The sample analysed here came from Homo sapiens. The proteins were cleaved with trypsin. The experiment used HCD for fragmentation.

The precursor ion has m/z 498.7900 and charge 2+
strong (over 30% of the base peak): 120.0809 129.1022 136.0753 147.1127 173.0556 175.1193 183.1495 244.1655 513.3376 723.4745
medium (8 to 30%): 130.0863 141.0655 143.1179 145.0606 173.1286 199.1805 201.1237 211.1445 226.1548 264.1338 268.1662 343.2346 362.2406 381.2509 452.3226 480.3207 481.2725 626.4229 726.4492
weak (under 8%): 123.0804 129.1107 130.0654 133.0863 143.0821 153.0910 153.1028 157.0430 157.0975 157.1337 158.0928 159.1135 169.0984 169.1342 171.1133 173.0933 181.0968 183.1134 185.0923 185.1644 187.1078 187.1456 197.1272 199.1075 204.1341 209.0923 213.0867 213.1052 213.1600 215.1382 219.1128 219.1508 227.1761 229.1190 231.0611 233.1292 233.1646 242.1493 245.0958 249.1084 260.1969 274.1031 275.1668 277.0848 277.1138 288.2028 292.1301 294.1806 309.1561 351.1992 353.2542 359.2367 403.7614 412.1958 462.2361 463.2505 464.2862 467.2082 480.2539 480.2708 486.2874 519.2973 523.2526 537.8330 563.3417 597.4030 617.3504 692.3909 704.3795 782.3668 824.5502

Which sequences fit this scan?
[Carbamyl]-ETPIGLVPK, probability 0.99

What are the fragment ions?
129.1022: y1-H2O; 130.0863: y1-NH3; 145.0606: a1; 147.1127: y1; 173.0556: b1; 226.1548: y2-H2O; 244.1655: y2; 268.1662: int PIG; 274.1031: b2; 343.2346: y3; 362.2406: y7 2+; 381.2509: int PIGL; 403.7614: y8-H2O 2+; 480.3207: int PIGLV; 513.3376: y5; 523.2526: b5-H2O; 626.4229: y6; 723.4745: y7

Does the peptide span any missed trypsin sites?
No, none.